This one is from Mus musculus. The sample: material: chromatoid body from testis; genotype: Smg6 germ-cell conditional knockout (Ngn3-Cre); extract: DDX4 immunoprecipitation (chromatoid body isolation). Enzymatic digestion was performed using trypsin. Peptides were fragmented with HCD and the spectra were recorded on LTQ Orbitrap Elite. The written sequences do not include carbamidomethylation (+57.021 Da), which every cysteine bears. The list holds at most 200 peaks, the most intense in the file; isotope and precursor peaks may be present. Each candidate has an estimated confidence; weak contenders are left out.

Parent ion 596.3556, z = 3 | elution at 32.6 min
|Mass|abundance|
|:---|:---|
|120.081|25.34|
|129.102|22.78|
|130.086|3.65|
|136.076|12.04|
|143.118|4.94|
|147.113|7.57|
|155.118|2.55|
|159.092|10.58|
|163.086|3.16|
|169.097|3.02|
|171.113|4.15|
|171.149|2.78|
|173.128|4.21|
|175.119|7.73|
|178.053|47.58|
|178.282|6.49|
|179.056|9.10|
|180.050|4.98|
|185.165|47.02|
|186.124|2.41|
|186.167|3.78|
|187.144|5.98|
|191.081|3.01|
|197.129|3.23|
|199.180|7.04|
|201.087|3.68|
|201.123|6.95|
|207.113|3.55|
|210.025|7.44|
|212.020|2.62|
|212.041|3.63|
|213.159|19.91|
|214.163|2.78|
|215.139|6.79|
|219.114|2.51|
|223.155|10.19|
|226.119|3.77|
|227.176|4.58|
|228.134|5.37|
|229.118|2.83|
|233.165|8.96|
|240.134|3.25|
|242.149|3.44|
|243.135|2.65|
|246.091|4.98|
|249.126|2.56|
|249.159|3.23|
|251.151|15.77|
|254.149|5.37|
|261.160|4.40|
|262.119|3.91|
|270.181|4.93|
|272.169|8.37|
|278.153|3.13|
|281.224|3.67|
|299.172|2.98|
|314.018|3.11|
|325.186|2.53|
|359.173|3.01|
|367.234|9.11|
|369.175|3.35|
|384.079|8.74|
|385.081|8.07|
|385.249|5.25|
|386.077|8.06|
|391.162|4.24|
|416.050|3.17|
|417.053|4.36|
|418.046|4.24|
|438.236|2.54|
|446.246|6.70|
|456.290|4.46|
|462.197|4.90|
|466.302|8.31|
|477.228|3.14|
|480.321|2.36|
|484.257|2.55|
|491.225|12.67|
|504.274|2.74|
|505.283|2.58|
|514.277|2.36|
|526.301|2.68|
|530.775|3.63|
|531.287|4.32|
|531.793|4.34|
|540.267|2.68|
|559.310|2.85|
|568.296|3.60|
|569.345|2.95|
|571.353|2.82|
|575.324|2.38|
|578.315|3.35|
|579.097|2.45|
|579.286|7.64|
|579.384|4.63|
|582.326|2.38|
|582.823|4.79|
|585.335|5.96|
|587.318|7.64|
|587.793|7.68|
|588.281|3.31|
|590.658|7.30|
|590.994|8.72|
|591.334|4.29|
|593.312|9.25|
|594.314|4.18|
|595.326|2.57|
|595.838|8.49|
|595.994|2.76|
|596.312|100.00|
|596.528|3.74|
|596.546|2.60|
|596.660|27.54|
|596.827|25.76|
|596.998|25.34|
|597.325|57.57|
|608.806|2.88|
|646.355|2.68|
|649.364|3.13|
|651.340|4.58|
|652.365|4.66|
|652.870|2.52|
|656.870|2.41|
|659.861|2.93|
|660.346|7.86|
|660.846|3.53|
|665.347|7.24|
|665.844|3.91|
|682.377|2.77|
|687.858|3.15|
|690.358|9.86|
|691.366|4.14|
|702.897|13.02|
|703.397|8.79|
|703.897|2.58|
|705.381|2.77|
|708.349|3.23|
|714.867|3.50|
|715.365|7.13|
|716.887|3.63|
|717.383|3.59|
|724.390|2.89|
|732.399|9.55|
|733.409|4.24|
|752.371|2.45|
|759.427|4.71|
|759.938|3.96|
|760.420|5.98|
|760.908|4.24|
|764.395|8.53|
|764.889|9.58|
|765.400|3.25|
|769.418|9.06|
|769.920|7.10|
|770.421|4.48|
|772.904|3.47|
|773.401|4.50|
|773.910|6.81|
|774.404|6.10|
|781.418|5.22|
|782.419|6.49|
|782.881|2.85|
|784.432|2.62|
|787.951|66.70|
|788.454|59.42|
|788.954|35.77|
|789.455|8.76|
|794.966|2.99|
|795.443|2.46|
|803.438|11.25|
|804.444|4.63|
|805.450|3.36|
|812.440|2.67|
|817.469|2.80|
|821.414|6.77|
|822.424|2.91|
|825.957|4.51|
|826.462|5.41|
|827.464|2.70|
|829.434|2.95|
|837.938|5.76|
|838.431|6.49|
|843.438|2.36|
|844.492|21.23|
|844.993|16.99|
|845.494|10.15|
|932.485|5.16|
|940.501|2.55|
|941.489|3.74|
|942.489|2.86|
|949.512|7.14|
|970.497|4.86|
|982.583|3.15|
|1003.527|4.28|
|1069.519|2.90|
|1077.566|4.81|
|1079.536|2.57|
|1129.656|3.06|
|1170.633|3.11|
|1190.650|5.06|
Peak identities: 120.081 = F immonium, 129.102 = y1-H2O+, 130.086 = y1-NH3+, 147.113 = y1+, 185.165 = a2+, 186.167 = a2+ 13C, 213.159 = b2+, 214.163 = b2+ 13C, 270.181 = b3+, 278.153 = y2+, 446.246 = y4+, 466.302 = b5-H2O+, 530.775 = y9-NH3++, 579.384 = b6-H2O+, 587.318 = y10-NH3++, 593.312 = y5+, 594.314 = y5+ 13C, 652.365 = y11++, 652.870 = y11++ 13C, 702.897 = y12++, 703.397 = y12++ 13C, 703.897 = y12++ 13C2, 708.349 = y6+, 759.427 = y13++, 787.951 = y14++, 788.454 = y14++ 13C, 788.954 = y14++ 13C2, 789.455 = y14++ 13C3, 821.414 = y7+, 822.424 = y7+ 13C, 844.492 = y15++, 844.993 = y15++ 13C, 845.494 = y15++ 13C2, 932.485 = y8-NH3+, 949.512 = y8+, 1077.566 = y9+, 1190.650 = y10+
First choice: VLGLTLLQKLDFPAMK
P(correct): 0.99
Alternative assignments: nothing close
Chemical formula: C84H143N19O21S
Calculated monoisotopic mass: 1786.0427 Da
Bond coverage: 14 of 15
Order not shown by the fragments: P13-A14